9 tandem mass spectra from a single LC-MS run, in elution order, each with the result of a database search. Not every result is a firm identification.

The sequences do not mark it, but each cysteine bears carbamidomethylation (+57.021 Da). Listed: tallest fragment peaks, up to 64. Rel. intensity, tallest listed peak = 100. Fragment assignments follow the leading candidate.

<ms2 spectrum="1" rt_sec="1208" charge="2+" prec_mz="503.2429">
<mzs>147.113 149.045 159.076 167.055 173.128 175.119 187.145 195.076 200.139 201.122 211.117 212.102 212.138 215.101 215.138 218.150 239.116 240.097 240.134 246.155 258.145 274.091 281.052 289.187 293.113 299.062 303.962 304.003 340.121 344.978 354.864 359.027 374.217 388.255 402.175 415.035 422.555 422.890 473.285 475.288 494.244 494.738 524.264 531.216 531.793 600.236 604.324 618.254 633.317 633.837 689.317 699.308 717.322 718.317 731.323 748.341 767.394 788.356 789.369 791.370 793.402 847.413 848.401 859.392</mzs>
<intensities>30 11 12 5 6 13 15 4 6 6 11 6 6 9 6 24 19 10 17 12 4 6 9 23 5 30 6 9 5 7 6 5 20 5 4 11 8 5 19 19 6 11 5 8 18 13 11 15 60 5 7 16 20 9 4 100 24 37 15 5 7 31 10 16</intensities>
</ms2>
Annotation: 748.341 y6+, 633.317 y5+, 847.413 y7+, 374.217 y3+, 473.285 y4+, 240.134 b3-H2O+, 175.119 y1+, 159.076 b2+, 246.155 y2+, 494.738 precursor-NH3++, 494.244 precursor-H2O++, 258.145 b3+, 731.323 y6-NH3+
Rank 1: GTVDCVQAR
Confidence: high, 99%
PTMs: only the fixed ones
Error: +0.3 ppm
Protein: Programmed cell death protein 4 (PDCD4, A4IFD1)
Residues: 284-292

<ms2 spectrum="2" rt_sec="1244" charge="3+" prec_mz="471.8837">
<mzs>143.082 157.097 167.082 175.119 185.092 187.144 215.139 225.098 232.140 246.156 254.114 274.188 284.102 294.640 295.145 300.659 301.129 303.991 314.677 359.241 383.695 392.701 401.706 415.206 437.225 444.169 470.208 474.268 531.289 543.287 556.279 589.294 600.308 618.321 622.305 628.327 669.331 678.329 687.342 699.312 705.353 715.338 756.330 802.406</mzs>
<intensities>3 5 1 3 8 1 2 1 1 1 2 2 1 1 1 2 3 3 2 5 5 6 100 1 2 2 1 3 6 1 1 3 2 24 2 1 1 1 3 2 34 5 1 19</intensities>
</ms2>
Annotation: 175.119 y1+, 589.294 b5+, 295.145 b5++, 678.329 y6+, 246.156 y2+
Rank 1: HNISHM[+15.9949]SMDVAR
Confidence: medium, 80%
Next best: HNISHMSM[+15.9949]DVAR, very low, 5%
Protein: WD repeat and FYVE domain-containing protein 1 (WDFY1, Q2KIY3)
Residues: 367-378
Likely interfering peptide: AAPSSGDLAR [z=2] - 143.082 b2+, 359.241 y3+, 474.268 y4+, 531.289 y5+, 618.321 y6+, 705.353 y7+, 802.406 y8+

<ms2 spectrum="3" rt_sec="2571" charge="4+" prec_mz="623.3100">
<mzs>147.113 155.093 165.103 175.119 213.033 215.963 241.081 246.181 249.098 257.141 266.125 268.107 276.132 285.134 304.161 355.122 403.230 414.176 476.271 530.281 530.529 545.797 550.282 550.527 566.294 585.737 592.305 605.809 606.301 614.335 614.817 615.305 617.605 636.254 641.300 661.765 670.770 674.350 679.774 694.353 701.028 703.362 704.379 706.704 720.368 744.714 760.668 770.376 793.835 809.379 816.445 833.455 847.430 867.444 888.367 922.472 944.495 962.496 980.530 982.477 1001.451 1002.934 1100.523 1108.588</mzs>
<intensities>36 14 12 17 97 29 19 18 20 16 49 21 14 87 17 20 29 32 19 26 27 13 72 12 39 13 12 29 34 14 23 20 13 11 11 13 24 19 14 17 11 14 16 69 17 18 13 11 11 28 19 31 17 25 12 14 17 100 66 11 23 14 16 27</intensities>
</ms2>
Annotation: 706.704 y19+++, 147.113 y1+, 530.529 y19++++ 13C, 530.281 y19++++, 355.122 b3-H2O+, 615.305 y5-NH3+, 674.350 y18+++, 241.081 b2-H2O+, 816.445 y7+, 744.714 y20+++, 944.495 y8+, 703.362 y6+
Rank 1: EENPGQRPAVTETHQLAELNEK
Confidence: fairly high, 90%
PTMs: none
Error: -1.5 ppm
Protein: Serine/arginine repetitive matrix 2 (SRRM2, A0A3Q1M0D6)
Residues: 109-130
Likely interfering peptide: HQLYIDETVK [z=2] - 246.181 y2+, 266.125 b2+, 476.271 y4+, 704.379 y6+, 867.444 y7+, 980.530 y8+, 1108.588 y9+

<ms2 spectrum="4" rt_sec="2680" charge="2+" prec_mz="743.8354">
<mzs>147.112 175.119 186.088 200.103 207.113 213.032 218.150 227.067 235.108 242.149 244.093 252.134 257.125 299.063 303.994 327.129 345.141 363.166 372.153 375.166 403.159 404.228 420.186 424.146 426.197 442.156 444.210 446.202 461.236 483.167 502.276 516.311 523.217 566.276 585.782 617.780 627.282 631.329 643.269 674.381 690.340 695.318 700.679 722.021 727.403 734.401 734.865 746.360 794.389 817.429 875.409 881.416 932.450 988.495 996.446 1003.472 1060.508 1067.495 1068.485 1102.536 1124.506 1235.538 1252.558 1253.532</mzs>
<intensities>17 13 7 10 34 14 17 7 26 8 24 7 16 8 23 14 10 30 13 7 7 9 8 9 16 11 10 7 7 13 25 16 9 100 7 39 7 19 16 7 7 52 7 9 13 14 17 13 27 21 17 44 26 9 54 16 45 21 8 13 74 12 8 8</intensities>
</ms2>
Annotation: 566.276 y4+, 1124.506 y10+, 996.446 y8+, 695.318 y5+, 1060.508 y10-CH4SO+, 881.416 y7+, 617.780 y11-H2O++, 207.113 a2+, 363.166 b3+, 794.389 y6+, 235.108 b2+, 932.450 y8-CH4SO+, 502.276 y4-CH4SO+, 244.093 GAD internal, 257.125 AQG internal, 372.153 QGAD internal, 175.119 y1+, 1235.538 y11-NH3+, 200.103 AQ internal, 420.186 b4+, 1252.558 y11+, 186.088 QG internal, 403.159 b4-NH3+
Rank 1: YAQGADSVEPM[+15.9949]FR
Confidence: high, 99%
PTMs: oxidation on M11
Error: +0.3 ppm

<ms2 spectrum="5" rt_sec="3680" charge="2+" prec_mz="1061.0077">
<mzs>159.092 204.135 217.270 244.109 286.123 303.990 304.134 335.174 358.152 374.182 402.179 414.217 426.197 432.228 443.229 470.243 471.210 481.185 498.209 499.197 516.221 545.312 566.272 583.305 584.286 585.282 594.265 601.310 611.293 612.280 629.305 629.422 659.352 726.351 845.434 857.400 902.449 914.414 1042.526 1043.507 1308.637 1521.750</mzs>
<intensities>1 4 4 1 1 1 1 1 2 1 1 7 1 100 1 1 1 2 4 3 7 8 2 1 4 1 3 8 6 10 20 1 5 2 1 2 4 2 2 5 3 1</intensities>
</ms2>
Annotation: 1308.637 y11+, 1521.750 y13+
Rank 1: VENQENVSNLM[+15.9949]IEDTELK
Confidence: low, 60%

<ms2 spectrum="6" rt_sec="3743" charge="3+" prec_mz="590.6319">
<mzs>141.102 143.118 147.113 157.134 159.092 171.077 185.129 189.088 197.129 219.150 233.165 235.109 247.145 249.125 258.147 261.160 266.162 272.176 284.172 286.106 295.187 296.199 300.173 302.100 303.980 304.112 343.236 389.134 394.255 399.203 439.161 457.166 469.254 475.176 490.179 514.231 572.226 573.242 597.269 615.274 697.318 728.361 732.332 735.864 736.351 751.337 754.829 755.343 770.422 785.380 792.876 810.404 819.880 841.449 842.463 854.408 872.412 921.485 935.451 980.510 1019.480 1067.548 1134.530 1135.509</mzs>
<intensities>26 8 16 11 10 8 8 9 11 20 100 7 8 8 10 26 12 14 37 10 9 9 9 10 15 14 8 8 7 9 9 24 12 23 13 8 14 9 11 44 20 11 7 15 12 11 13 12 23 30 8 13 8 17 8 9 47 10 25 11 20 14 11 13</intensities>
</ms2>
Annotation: 284.172 y2+, 770.422 y7+, 841.449 y8+, 147.113 y1+, 735.864 y14++, 272.176 a2+, 266.162 y2-H2O+, 469.254 y4+, 159.092 imm(W), 300.173 b2+
Rank 1: IWTEDGNLASTLGQHK
Confidence: fairly high, 90%
PTMs: none
Error: -0.3 ppm
Protein: Transducin beta like 1 X-linked (TBL1X, G3X7D0)
Residues: 265-280
Likely interfering peptide: IFTSDADFSGITDDHK [z=3] - 261.160 b2+, 399.203 y3+, 615.274 y5+, 728.361 y6+, 785.380 y7+, 872.412 y8+, 1019.480 y9+

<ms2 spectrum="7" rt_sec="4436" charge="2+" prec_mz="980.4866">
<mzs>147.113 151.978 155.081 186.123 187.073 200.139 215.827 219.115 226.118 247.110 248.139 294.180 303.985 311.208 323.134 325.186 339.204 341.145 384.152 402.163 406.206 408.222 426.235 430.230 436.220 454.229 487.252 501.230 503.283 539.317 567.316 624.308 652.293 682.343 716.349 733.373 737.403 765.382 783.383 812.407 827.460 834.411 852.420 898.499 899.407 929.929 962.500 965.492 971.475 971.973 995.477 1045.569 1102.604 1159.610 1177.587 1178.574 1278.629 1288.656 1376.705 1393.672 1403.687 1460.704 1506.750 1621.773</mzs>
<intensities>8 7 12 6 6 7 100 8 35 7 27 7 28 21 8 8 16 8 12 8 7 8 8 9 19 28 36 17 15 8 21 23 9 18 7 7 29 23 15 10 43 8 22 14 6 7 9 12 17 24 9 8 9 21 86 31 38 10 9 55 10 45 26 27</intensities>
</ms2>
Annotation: 1177.587 y11+, 1393.672 y13+, 1278.629 y12+, 487.252 y5+, 226.118 b3+, 737.403 y7+, 454.229 b5+, 1621.773 y15+, 1506.750 y14+, 971.973 precursor-NH3++, 624.308 y6+, 765.382 b8-H2O+, 852.420 y8+, 311.208 a4+, 567.316 b6+, 436.220 b5-H2O+, 682.343 b7+, 971.475 precursor-H2O++, 339.204 b4+, 783.383 b8+, 155.081 b2+, 965.492 y9+, 430.230 y4+, 995.477 b10+, 539.317 a6+, 834.411 y8-H2O+, 147.113 y1+, 341.145 GPEG internal, 426.235 a5+, 186.123 y2-H2O+
Rank 1: GPALDIDTPDIDIHGPEGK
Confidence: high, 99%
PTMs: none
Error: +0.1 ppm
Protein: AHNAK nucleoprotein (AHNAK, A0A3Q1NE82)
Residues: 4299-4317
Likely interfering peptide: DATNVGDEGGFAPNILENK [z=2] - 187.073 b2+, 402.163 b4+, 501.230 b5+, 503.283 y4+, 827.460 y7+, 898.499 y8+, 1045.569 y9+, 1159.610 y11+, 1288.656 y12+, 1403.687 y13+, 1460.704 y14+

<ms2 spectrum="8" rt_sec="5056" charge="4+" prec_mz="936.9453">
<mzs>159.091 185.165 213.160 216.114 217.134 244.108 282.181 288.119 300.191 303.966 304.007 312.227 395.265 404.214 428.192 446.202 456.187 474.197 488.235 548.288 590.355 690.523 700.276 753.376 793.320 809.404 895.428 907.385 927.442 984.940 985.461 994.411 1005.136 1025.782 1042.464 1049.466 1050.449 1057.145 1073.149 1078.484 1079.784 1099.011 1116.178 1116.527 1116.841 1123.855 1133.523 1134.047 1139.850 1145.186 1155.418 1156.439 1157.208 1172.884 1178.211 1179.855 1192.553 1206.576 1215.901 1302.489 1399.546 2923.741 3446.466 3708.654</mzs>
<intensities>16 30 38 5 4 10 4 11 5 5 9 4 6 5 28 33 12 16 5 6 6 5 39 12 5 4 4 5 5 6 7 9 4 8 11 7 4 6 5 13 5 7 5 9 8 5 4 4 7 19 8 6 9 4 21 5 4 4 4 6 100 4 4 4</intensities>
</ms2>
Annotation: 213.160 b2+, 185.165 a2+, 1178.211 y32+++, 1145.186 y31+++, 1078.484 y29+++, 1042.464 y18++, 1157.208 b32+++, 1025.782 y27+++, 1049.466 y28+++, 1099.011 y19++, 984.940 y17++, 927.442 y16++, 1116.178 y30+++, 300.191 LVS internal, 404.214 y4+, 312.227 b3+, 809.404 y7+, 1215.901 y33+++, 282.181 LVS-H2O internal
Rank 1: VLVSLSAGGRDESNYLDDALM[+15.9949]RQDAQDLYEAGEK
Confidence: fairly high, 90%
PTMs: oxidation on M21
Error: -1.7 ppm
Protein: Annexin A4 (ANXA4, P13214)
Residues: 151-184

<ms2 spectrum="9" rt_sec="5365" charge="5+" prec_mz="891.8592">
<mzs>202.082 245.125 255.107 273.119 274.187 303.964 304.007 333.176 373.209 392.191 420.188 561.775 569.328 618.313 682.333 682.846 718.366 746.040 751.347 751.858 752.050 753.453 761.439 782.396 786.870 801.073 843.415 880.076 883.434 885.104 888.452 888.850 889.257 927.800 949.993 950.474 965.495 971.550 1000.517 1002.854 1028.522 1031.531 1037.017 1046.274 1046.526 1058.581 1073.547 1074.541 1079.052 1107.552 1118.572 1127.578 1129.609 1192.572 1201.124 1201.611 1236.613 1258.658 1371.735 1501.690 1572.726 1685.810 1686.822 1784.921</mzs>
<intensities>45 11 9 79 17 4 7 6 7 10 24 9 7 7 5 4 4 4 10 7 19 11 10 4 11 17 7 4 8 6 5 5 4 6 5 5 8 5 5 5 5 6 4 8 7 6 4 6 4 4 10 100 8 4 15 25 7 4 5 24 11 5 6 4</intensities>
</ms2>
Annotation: 274.187 y2+, 561.775 b9++, 1129.609 y20++, 618.313 b10++, 1031.531 y27+++, 885.104 b22+++, 682.333 b11++, 888.452 precursor-NH3^5, 950.474 y17-H2O++, 1784.921 y16-H2O+
Rank 1: KLHDEEIQELQAQIQEQHVQIDM[+15.9949]DVSKPDLTAALRDVR
Confidence: low, 60%

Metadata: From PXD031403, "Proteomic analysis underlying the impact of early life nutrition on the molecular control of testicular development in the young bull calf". The sample comes from Bos taurus. Holstein bull calves were fed a high or moderate plane of nutrition for the first 12 weeks of life. Testes parenchyma proteomes were compared to see how early life nutrition affects testicular development. Sample details: material: testes parenchyma. The enzyme used for digestion was trypsin. MS/MS on Q Exactive, fragmentation by HCD.